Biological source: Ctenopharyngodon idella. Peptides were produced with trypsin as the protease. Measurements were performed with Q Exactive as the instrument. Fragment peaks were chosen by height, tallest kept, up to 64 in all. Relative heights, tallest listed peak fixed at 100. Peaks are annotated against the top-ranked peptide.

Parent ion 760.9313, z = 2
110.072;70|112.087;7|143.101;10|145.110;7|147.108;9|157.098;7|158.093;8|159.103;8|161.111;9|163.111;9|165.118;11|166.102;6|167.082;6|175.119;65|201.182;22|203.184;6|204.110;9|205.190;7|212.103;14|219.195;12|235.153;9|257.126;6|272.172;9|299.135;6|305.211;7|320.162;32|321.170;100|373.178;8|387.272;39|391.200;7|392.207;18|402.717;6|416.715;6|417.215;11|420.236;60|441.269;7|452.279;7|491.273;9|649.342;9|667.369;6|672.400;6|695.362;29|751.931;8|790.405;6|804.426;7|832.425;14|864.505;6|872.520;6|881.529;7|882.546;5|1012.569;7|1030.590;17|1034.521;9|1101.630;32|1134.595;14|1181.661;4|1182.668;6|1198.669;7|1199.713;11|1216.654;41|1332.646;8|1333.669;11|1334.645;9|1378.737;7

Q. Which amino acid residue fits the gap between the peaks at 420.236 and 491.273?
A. Here the gap is 71.037, a match for alanine (A) with its residue mass of 71.037.

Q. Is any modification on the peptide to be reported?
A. Yes, it is modified: an iTRAQ 8-plex tag on the N-terminus and deamidation on N9.

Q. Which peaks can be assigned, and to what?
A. y1+ = 175.119, y3+ = 387.272, y6+ = 672.400, y8+ = 872.520, y10+ = 1030.590, y11+ = 1101.630, b1+ = 420.236, b2+ = 491.273, b4+ = 649.342, b9+ = 1134.595, y1-NH3+ = 158.093, y10-H2O+ = 1012.569, b10-NH3+ = 1216.654, prec-H2O++ = 751.931, internal LN(+0.98)VL = 441.269, R-NH3 immonium = 112.087, tag ion = 305.211

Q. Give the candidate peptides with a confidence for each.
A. (+304.21)-DAGTISGLN(+0.98)VLR
Conf.: 99%
Lower-ranked matches: none found

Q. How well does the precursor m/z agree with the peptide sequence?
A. From the calculated m/z, 760.9329, an error of -2.1 ppm follows.

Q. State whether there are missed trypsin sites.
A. Count: 0.

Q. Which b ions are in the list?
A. b1, b2, b4 and b9.